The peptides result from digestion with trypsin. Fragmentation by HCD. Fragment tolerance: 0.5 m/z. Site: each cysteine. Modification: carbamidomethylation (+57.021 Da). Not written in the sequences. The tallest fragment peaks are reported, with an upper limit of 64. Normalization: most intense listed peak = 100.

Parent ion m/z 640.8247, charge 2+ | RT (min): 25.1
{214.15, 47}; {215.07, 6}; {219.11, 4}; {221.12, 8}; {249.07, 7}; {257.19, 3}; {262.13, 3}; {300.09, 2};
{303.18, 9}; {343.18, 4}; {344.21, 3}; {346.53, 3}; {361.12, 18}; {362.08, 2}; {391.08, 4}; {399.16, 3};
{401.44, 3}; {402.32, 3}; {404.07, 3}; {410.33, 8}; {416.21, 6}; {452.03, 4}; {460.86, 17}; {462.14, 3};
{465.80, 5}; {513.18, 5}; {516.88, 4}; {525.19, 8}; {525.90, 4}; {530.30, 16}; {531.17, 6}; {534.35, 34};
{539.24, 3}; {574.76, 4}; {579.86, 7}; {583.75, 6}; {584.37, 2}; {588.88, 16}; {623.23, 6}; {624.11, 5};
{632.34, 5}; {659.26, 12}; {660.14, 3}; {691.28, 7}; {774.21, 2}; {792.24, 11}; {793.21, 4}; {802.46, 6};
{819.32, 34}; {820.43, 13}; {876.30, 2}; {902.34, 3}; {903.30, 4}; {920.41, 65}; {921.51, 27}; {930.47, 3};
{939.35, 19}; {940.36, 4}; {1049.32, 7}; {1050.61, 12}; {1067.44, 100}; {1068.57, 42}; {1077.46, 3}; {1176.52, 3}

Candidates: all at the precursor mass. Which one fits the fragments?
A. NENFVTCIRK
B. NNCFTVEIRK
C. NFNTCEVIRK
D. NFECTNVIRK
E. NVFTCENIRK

Best fit: E

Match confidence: 0.99
Peak assignments: 303.18: y2; 416.21: y3; 530.30: y4; 659.26: y5; 819.32: y6; 410.33: y6++; 920.41: y7; 460.86: y7++; 1067.44: y8; 534.35: y8++; 583.75: y9++; 214.15: b2; 361.12: b3; 462.14: b4; 399.16: y3-NH3; 513.18: y4-NH3; 902.34: y7-H2O; 903.30: y7-NH3; 343.18: b3-H2O; 362.08: b3 M+1; 531.17: y4 M+1; 660.14: y5 M+1; 820.43: y6 M+1; 921.51: y7 M+1; 1068.57: y8 M+1